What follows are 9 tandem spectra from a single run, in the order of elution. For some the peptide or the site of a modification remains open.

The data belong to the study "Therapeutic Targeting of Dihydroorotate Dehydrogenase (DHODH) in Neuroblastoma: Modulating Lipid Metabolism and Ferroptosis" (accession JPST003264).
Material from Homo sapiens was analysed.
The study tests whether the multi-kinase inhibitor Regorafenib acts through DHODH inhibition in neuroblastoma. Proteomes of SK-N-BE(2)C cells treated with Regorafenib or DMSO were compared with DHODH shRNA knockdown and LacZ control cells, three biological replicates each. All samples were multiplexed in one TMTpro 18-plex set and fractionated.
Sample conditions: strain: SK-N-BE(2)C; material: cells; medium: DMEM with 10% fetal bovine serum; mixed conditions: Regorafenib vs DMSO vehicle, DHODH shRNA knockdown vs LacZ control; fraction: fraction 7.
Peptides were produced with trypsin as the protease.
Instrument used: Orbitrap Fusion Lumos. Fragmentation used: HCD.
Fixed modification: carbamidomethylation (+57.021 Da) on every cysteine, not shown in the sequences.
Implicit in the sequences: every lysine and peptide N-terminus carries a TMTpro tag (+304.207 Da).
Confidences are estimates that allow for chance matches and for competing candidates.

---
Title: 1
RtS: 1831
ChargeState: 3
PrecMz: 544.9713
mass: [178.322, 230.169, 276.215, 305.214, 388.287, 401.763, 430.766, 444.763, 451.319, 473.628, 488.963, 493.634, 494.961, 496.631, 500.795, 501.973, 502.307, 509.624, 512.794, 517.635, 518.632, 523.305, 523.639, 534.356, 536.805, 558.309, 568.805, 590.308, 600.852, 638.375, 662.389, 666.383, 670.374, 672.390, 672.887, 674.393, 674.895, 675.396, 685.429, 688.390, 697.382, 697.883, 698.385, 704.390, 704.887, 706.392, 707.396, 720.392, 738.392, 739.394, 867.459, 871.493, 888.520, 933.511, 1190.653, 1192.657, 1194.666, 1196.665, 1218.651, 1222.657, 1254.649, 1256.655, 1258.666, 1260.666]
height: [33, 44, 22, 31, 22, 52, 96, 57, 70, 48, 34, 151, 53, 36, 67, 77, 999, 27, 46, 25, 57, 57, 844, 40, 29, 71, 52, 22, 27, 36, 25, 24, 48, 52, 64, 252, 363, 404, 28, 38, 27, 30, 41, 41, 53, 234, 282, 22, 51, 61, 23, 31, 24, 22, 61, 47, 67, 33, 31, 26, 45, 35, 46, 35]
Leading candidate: RLQGEM[+15.9949]M[+15.9949]K (confidence 90%)
Modifications: oxidation on M6 and oxidation on M7; Cleavages seen: 2 of 7; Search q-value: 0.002
Identified fragments: 523.639: precursor-CH4SO+++, 451.319: y1, 444.763: b5++, 534.356: y2-CH4SO, 305.214: tag ion, 871.493: b5-NH3, 685.429: b3-NH3, 888.520: b5, 867.459: y5-CH4SO

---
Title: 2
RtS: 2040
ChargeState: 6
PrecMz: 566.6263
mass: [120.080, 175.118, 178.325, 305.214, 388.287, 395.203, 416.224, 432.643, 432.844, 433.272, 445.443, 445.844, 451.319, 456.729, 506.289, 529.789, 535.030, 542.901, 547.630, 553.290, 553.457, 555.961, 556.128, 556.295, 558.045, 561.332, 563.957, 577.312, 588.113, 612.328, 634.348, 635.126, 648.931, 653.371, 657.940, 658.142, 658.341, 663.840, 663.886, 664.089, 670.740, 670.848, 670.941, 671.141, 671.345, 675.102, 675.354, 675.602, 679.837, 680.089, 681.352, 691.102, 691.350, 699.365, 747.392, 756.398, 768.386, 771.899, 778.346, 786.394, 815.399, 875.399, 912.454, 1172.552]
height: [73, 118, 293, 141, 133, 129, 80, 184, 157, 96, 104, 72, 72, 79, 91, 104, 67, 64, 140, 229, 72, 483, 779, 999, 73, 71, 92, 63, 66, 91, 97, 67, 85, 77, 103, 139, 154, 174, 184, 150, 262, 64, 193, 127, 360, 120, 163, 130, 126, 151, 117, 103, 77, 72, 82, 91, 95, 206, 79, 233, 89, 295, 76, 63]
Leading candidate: TPPSSGEPPKSGDRSGYSSPGSPGTPGSR (confidence 60%)
Identified fragments: 671.345: y7, 305.214: tag ion, 175.118: y1, 815.399: y9, 416.224: y4, 456.729: y10++, 912.454: y10

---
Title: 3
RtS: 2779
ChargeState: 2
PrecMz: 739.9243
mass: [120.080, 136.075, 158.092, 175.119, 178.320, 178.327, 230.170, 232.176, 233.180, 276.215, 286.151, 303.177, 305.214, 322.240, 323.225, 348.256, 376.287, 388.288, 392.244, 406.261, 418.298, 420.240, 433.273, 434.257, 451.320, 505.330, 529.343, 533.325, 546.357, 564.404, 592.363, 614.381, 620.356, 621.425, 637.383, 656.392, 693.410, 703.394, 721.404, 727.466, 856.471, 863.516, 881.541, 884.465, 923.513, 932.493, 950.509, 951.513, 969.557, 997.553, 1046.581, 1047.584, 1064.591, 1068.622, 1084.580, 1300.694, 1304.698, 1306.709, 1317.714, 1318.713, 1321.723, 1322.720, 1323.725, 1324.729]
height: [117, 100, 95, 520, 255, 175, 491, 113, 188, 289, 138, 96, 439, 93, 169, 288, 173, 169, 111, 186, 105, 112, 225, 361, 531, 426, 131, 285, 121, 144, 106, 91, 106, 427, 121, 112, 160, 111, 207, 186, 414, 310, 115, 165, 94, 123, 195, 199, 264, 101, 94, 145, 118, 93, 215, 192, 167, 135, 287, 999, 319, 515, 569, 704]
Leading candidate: QLTSSELLQR (confidence 90%)
Modifications: only the fixed ones; Cleavages seen: 5 of 9; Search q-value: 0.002
Identified fragments: 175.119: y1, 305.214: tag ion, 433.273: b1, 951.513: b6 isotope, 950.509: b6, 286.151: y2-NH3, 529.343: y4, 932.493: b6-H2O, 546.357: b2, 303.177: y2, 158.092: y1-NH3, 1046.581: y9

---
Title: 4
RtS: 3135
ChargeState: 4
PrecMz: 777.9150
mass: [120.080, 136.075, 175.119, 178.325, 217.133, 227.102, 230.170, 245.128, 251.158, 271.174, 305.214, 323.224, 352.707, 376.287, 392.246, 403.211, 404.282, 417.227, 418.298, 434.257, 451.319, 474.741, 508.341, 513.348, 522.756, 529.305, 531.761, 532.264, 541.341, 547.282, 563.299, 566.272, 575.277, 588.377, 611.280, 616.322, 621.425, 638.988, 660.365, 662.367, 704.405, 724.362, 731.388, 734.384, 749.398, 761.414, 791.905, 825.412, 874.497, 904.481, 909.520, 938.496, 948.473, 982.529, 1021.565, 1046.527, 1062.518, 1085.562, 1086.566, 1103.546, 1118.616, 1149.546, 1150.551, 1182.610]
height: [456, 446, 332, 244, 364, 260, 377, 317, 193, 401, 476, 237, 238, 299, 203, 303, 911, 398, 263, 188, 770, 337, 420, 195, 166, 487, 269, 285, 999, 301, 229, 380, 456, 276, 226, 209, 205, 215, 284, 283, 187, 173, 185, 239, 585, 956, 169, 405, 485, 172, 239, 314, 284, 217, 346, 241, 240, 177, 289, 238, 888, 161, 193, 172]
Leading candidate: EEVSPEAVGVTSQRPVFCPFHK (confidence 90%)
Modifications: only the fixed ones; Cleavages seen: 9 of 21; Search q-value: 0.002
Identified fragments: 451.319: y1, 749.398: b4, 305.214: tag ion, 120.080: F immonium, 662.367: b3, 588.377: y2, 1046.527: b7, 563.299: b2, 982.529: y14++, 434.257: b1, 731.388: b4-H2O, 904.481: y12++

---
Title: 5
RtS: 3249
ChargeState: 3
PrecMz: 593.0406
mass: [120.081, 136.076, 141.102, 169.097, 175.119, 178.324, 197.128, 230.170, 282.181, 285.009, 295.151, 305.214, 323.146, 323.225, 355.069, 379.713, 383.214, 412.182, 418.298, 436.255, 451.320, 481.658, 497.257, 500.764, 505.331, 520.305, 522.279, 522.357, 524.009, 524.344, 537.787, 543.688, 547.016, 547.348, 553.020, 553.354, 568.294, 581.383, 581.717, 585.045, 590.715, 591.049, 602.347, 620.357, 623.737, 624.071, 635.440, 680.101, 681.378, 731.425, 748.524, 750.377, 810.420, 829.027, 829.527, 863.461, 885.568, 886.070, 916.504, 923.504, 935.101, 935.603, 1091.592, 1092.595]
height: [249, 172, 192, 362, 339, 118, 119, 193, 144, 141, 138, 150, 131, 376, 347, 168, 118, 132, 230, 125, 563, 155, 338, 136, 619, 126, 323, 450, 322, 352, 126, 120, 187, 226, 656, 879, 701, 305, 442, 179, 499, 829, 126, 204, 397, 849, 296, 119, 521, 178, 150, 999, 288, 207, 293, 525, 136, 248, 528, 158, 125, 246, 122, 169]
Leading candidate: TVPEGQIILAK (confidence 90%)
Modifications: only the fixed ones; Cleavages seen: 7 of 10; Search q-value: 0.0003
Identified fragments: 505.331: b2, 451.320: y1, 916.504: b6, 522.357: y2, 635.440: y3, 731.425: b4, 305.214: tag ion, 748.524: y4

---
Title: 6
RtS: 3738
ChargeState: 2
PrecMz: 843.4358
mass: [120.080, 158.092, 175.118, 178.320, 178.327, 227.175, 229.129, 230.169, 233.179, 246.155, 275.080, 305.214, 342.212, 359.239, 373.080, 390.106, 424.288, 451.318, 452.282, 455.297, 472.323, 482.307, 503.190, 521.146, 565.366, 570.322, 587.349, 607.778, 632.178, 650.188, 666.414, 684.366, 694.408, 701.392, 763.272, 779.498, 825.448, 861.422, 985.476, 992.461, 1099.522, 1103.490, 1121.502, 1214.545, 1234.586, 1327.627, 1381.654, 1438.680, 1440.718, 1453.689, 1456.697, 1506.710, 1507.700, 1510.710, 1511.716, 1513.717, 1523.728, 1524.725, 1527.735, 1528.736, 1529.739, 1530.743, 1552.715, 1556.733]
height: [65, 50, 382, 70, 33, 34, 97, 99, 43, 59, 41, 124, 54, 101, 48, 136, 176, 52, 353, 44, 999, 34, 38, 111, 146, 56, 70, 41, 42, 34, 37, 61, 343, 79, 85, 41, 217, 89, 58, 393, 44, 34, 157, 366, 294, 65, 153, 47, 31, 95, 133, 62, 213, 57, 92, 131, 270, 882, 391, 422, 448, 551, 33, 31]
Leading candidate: FLEMCNDLLAR (confidence 99%)
Modifications: only the fixed ones; Cleavages seen: 10 of 10; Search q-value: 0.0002
Identified fragments: 472.323: y4, 992.461: y8, 175.118: y1, 1214.545: b7, 452.282: b1, 694.408: b3, 1234.586: y10, 825.448: b4, 424.288: a1, 1121.502: y9, 565.366: b2, 390.106: int(CND), 305.214: tag ion, 521.146: int(MCND), 359.239: y3, 229.129: y2-NH3, 861.422: y7, 701.392: y6, 587.349: y5, 1327.627: b8, 120.080: F immonium, 684.366: y6-NH3, 246.155: y2, 985.476: b5, 570.322: y5-NH3, 342.212: y3-NH3, 158.092: y1-NH3, 1099.522: b6, 455.297: y4-NH3, 275.080: int(CN), 503.190: int(CNDL), 666.414: a3, 1103.490: y9-H2O, 227.175: int(LL), 1440.718: b9

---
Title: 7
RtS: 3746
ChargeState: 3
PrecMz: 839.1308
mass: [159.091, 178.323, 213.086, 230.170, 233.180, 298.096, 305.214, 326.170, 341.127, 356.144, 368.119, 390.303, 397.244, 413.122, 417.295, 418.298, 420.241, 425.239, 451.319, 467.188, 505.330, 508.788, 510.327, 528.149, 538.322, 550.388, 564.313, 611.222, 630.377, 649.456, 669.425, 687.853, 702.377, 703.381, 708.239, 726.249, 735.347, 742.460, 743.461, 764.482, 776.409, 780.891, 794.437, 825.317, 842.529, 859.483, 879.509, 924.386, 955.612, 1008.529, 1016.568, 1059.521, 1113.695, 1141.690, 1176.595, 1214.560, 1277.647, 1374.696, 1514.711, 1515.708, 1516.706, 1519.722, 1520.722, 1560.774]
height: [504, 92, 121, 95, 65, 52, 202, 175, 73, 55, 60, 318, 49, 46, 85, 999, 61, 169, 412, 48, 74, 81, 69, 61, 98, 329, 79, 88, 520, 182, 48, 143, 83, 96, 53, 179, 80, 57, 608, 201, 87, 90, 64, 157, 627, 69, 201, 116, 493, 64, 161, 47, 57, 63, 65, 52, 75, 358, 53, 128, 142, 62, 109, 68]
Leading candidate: IPDIVLWPTCHDDVVK (confidence 99%)
Modifications: only the fixed ones; Cleavages seen: 14 of 15; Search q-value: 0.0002
Identified fragments: 418.298: b1, 842.529: b5, 743.461: b4, 630.377: b3, 159.091: W immonium, 955.612: b6, 451.319: y1, 1374.696: y9, 550.388: y2, 390.303: a1, 305.214: tag ion, 764.482: y4, 879.509: y5, 649.456: y3, 726.249: int(PTCHDD), 326.170: int(PDI), 425.239: int(PDIV), 1016.568: y6, 687.853: y9++, 213.086: int(PD), 538.322: int(PDIVL), 780.891: y10++, 611.222: int(PTCHD), 508.788: y6++, 1277.647: y8, 1560.774: y10, 1176.595: y7, 1141.690: b7, 528.149: int(CHDD), 368.119: int(HDD), 1113.695: a7, 298.096: int(CH), 467.188: int(HDDV), 413.122: int(CHD)

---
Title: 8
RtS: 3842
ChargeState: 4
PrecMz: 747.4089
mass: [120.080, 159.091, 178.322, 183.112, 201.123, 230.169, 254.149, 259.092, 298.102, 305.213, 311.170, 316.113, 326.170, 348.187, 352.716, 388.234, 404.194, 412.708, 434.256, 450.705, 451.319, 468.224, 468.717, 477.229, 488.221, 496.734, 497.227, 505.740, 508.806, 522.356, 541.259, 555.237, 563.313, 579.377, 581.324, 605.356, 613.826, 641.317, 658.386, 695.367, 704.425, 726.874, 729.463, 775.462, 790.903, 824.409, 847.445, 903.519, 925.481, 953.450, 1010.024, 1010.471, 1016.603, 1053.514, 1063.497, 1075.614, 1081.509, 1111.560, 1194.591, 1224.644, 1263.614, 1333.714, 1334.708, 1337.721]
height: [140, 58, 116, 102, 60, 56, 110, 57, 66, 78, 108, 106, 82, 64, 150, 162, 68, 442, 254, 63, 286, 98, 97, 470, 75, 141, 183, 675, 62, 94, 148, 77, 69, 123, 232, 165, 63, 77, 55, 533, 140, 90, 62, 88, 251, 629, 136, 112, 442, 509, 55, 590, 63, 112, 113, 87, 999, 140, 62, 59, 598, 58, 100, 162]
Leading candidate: INDRFEFPEQLPLDEFLQK (confidence 90%)
Modifications: only the fixed ones; Cleavages seen: 7 of 18; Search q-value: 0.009
Identified fragments: 451.319: y1, 790.903: b10++, 120.080: F immonium, 847.445: b11++, 579.377: y2, 726.874: b9++, 305.213: tag ion, 613.826: b7++, 1010.024: b14++

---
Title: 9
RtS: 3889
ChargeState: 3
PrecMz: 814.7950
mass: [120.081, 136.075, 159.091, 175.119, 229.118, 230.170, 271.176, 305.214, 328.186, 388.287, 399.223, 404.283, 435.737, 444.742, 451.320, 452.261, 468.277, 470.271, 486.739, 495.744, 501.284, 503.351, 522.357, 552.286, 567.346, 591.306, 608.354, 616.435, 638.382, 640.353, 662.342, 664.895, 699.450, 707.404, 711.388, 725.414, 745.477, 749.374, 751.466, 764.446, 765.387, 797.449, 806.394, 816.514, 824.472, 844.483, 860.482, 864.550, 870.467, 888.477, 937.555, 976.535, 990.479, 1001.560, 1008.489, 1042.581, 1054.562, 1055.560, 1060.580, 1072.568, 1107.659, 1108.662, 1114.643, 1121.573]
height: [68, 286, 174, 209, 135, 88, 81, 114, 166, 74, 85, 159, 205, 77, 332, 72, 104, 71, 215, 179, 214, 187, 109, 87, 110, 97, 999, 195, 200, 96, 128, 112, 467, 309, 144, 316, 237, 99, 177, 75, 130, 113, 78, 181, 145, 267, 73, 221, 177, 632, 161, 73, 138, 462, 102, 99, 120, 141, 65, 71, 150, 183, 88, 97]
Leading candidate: VSFLIPECGILSEELK (confidence 90%)
Modifications: only the fixed ones; Cleavages seen: 6 of 15; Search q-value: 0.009
Identified fragments: 451.320: y1, 864.550: b5, 638.382: b3, 751.466: b4, 404.283: b1, 305.214: tag ion, 976.535: y14++, 120.081: F immonium